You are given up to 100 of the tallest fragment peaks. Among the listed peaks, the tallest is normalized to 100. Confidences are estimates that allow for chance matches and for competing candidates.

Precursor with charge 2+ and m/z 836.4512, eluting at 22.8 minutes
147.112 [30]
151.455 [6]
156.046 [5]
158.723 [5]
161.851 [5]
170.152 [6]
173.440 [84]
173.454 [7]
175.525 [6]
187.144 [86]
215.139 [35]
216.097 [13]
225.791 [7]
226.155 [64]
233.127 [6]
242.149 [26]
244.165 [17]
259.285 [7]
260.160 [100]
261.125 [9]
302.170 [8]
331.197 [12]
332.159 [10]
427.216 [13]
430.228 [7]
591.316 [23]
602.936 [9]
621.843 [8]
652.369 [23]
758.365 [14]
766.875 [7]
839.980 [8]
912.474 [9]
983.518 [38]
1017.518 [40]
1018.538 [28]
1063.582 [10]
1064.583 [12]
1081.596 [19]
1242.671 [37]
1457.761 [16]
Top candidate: TISQPKPELSPYAP(ox)K
Posterior probability: 75%
Assigned peaks: 147.112: y1+ | 187.144: a2+ | 215.139: b2+ | 216.097: int. SQ | 226.155: int. PK | 233.127: int. PY-CO | 242.149: y2-H2O+ | 260.160: y2+ | 261.125: int. PY | 302.170: b3+ | 331.197: y3+ | 332.159: int. PYA | 427.216: int. PELS | 430.228: b4+ | 591.316: y5+ | 621.843: y11++ | 652.369: int. PKPELS | 1017.518: y9+ | 1063.582: b10-H2O+ | 1064.583: b10-H2O+ isotope | 1081.596: b10+ | 1242.671: y11+ | 1457.761: y13+

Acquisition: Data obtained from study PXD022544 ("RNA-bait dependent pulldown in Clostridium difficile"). The sample analysed here came from Clostridioides difficile 630. The sample: strain: 630; material: cell lysate; extract: RNA-bait pull-down eluate (streptavidin beads). Proteins were cut into peptides with trypsin. Spectra were acquired by HCD fragmentation; the instrument was Orbitrap Fusion.